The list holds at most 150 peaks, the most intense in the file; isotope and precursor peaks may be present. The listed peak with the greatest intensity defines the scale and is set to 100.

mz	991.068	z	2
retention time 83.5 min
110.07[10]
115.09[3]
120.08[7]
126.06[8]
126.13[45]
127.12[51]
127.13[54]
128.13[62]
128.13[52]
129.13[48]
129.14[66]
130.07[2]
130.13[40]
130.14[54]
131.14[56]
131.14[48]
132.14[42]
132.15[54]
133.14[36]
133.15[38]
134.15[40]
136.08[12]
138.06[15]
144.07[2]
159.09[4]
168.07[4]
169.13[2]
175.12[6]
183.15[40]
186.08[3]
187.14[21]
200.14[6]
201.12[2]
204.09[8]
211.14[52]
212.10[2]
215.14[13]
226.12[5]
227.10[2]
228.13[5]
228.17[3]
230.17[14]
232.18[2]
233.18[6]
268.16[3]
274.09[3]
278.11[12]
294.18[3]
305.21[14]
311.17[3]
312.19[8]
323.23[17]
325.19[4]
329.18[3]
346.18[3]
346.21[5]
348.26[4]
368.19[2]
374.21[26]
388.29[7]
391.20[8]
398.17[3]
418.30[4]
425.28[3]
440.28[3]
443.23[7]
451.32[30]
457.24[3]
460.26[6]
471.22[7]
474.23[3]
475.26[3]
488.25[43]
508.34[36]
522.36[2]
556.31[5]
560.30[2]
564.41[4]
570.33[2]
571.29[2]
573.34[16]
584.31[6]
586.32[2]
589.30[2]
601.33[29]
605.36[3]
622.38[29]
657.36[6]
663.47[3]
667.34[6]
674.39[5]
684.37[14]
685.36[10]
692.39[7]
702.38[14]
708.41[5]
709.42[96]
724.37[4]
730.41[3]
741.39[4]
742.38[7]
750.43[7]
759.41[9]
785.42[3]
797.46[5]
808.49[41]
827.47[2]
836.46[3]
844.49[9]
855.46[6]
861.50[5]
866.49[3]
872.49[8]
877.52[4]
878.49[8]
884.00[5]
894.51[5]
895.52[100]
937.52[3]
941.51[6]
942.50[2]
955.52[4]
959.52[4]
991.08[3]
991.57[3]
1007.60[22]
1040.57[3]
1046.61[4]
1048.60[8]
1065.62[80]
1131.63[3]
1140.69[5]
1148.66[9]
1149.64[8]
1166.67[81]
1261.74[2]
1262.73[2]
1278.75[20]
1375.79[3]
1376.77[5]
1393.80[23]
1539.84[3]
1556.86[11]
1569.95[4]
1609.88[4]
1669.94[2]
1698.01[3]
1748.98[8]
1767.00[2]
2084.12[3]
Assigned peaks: 451.32 y1+ +K(tmtpro), 508.34 y2+ +G, 622.38 y3+ +N, 709.42 y4+ +S, 808.49 y5+ +V, 895.52 y6+ +S, 1065.62 y8+ +GL, 1166.67 y9+ +T, 1393.80 y11+ +NL, 1556.86 y12+ +Y, 1669.94 y13+ +L, 1767.00 y14+ +P, 884.00 y14++, 215.14 b2+ +TI, 312.19 b3+ +P, 425.28 b4+ +L, 702.38 b6+ +YN, 605.36 y3-NH3+, 692.39 y4-NH3+, 878.49 y6-NH3+, 1048.60 y8-NH3+, 1148.66 y9-H2O+, 1149.64 y9-NH3+, 1261.74 y10-H2O+, 1262.73 y10-NH3+, 1375.79 y11-H2O+, 1376.77 y11-NH3+, 1539.84 y12-NH3+, 1748.98 y14-H2O+, 294.18 b3-H2O+, 570.33 b5-H2O+, 684.37 b6-H2O+, 685.36 b6-NH3+, 797.46 b7-H2O+, 955.52 b9-H2O+, 187.14 a2+, 674.39 a6+, 183.15 int. IP-CO, 200.14 int. NL-CO, 201.12 int. LS, 211.14 int. IP, 228.13 int. NL, 278.11 int. YN, 311.17 int. NLT-H2O, 329.18 int. NLT, 374.21 int. PLY, 391.20 int. LYN, 488.25 int. PLYN, 601.33 int. PLYNL, 136.08 immonium Y, 305.21 tag ion, 126.13 reporter ion, 127.12 reporter ion, 127.13 reporter ion, 128.13 reporter ion, 128.13 reporter ion, 129.13 reporter ion, 129.14 reporter ion, 130.13 reporter ion, 130.14 reporter ion, 131.14 reporter ion, 131.14 reporter ion, 132.14 reporter ion, 132.15 reporter ion, 133.14 reporter ion, 133.15 reporter ion, 134.15 reporter ion
Call: TIPLYNLTGLSVSNGK(tmtpro) [99%]
Share of listed intensity explained: 80%
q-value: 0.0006
Protein: Unconventional myosin-Id (Myo1d, Q63357)
Observed mass: 1980.121 Da

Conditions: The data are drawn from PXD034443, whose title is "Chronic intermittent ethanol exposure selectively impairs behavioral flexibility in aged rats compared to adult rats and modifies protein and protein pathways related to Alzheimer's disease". Material from Rattus norvegicus was analysed. Experimental condition: material: hippocampus; time: young adult (8 weeks old at start); tmt mix: ethanol gavage and water gavage rats; fraction: 13. Proteins were cut into peptides with trypsin. Instrument | Q Exactive HF.